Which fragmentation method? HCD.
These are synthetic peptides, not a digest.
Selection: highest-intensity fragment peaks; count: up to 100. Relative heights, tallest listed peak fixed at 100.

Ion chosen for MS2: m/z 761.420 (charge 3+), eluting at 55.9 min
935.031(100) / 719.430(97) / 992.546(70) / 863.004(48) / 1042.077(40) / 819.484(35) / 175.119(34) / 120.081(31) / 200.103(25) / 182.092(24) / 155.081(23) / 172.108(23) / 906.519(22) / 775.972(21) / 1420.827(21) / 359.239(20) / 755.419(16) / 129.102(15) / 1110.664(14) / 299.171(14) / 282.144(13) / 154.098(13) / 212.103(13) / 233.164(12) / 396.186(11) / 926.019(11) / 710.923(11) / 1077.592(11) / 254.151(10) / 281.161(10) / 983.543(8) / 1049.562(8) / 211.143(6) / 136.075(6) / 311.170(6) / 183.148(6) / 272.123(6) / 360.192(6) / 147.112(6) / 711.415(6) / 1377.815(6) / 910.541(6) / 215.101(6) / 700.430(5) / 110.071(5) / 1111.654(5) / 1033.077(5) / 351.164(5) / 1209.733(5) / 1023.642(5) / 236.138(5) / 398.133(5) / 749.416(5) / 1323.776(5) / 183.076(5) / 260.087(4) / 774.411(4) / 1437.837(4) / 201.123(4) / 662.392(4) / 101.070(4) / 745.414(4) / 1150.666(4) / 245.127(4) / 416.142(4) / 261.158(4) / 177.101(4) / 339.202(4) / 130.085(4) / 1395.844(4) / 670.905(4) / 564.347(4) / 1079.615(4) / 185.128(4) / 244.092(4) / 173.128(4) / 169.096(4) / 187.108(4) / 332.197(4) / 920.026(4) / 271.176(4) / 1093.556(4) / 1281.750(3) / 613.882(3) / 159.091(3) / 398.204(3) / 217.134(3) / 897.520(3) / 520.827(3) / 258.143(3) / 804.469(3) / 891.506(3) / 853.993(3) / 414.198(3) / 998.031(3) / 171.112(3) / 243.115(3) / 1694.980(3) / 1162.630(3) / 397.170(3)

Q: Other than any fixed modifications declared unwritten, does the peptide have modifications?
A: No, none to report.

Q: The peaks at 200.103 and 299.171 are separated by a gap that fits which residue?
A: For a gap of 99.068, the match is valine (V), with residue mass 99.068.

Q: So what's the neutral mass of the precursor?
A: 2281.238 Da. Working: subtract the proton mass 1.00728 from the m/z, then multiply by 3.

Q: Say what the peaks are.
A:
175.12	y1 +R
359.24	y3 +AL
700.43	y6 +VIE
520.83	y9²⁺ +LAR
564.35	y10²⁺ +S
613.88	y11²⁺ +V
670.91	y12²⁺ +N
719.43	y13²⁺ +P
775.97	y14²⁺ +L
819.48	y15²⁺ +S
863.00	y16²⁺ +S
906.52	y17²⁺ +S
935.03	y18²⁺ +G
992.55	y19²⁺ +D
1042.08	y20²⁺ +V
1077.59	y21²⁺ +A
200.10	b2 +QA
299.17	b3 +V
414.20	b4 +D
998.03	b20²⁺
910.54	y8-NH3
1110.66	y10-NH3
1209.73	y11-NH3
1323.78	y12-NH3
662.39	y12-NH3²⁺
1420.83	y13-NH3
853.99	y16-H2O²⁺
897.52	y17-H2O²⁺
926.02	y18-H2O²⁺
983.54	y19-H2O²⁺
1033.08	y20-H2O²⁺
182.09	b2-H2O
183.08	b2-NH3
281.16	b3-H2O
282.14	b3-NH3
396.19	b4-H2O
397.17	b4-NH3
101.07	a1
172.11	a2
271.18	a3
755.42	precursor-H2O³⁺
169.10	int VS-H2O
171.11	int AV
173.13	int SL-CO
183.15	int LP-CO
185.13	int LA
187.11	int VS
201.12	int SL
211.14	int LP
212.10	int PN
215.10	int VD
260.09	int DGS
272.12	int VDG
311.17	int PNV
398.20	int PNVS

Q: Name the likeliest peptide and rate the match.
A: QAVDGSSSLPNVSLARVIEALR, 0.99

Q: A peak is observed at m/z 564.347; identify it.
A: At m/z 564.347 the ion is y10²⁺, which denotes the last 10 residues (SLARVIEALR), charge 2+.

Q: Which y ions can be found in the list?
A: y1, y3, y6, y9, y10, y11, y12, y13, y14, y15, y16, y17, y18, y19, y20 and y21.

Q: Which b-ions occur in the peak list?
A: b2, b3, b4 and b20.